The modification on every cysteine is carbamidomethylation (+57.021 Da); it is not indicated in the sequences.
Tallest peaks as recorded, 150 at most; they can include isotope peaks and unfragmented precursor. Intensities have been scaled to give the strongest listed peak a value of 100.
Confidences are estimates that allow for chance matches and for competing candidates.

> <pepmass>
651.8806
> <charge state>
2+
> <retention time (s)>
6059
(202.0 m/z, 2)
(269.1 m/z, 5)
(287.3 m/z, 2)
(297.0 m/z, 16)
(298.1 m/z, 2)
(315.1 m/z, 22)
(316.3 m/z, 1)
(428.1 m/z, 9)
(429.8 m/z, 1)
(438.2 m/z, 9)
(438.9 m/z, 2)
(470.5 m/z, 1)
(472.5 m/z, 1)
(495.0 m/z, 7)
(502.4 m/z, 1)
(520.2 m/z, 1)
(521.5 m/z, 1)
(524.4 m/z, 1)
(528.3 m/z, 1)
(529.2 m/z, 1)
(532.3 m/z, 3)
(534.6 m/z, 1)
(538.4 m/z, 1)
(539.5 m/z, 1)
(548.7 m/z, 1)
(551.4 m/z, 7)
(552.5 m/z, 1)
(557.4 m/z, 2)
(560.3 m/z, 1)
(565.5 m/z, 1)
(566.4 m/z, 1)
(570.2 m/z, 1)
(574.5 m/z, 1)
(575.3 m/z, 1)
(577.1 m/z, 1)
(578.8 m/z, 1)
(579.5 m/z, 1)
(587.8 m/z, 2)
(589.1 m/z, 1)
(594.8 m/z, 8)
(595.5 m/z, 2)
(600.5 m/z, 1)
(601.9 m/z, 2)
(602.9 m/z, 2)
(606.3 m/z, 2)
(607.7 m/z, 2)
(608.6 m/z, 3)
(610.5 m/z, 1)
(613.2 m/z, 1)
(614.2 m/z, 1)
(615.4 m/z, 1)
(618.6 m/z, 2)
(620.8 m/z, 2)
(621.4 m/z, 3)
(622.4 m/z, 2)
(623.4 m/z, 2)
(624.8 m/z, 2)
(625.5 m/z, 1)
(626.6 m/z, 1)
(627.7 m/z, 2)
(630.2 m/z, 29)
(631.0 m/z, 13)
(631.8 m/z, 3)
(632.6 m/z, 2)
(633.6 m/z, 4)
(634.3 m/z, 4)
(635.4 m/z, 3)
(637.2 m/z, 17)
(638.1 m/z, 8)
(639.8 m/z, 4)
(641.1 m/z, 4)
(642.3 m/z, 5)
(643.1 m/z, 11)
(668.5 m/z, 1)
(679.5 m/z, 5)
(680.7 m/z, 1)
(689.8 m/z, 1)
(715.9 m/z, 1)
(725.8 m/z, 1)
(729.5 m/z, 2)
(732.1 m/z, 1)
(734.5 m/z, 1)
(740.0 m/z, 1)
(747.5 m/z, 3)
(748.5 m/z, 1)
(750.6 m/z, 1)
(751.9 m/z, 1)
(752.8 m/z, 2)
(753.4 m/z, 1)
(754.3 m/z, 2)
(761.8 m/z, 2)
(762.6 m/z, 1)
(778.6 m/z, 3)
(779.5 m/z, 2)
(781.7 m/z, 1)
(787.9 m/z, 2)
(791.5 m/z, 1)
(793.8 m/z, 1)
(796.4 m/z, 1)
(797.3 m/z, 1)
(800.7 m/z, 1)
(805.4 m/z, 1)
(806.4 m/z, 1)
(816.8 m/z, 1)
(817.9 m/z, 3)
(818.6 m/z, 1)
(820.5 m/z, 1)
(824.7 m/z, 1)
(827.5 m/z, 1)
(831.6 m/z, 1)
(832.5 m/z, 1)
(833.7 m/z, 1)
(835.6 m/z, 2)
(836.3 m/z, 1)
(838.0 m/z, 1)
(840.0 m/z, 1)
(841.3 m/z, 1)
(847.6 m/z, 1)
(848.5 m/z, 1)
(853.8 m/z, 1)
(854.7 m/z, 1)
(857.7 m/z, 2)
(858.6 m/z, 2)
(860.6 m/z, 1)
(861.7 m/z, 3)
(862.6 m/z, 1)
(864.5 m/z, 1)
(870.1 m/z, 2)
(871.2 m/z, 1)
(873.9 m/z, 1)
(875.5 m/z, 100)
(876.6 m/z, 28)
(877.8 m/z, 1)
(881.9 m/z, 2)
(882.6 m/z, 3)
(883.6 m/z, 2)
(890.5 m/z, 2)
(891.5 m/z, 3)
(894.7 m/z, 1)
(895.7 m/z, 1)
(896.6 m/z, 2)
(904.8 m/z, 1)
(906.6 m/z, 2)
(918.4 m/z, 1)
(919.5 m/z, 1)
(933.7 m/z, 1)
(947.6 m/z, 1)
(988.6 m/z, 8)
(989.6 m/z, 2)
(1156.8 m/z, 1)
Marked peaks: 532.3 y4 | 679.5 y5 +F | 778.6 y6 +V | 875.5 y7 +P | 438.2 y7++ | 988.6 y8 +L | 495.0 y8++ | 551.4 y9++ +L | 315.1 b3 +[+43.0058]-ASL | 428.1 b4 +L | 858.6 y7-NH3 | 297.0 b3-H2O | 882.6 b8-NH3 | 287.3 a3 | 643.1 precursor-H2O++ | 779.5 y6 isotope | 876.6 y7 isotope | 883.6 b8-NH3 isotope | 989.6 y8 isotope
Ranking:
* [+43.0058]-ASLLPVFQTRK (likely)

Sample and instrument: Origin (species): Bacillus subtilis subsp. subtilis str. 168. The sample: strain: 168 trp+; material: cells; extract: Lys-C digest; method: LTQ Orbitrap Elite, CID. Frag. method: CID. Expect fragment mass errors of up to 0.5 m/z.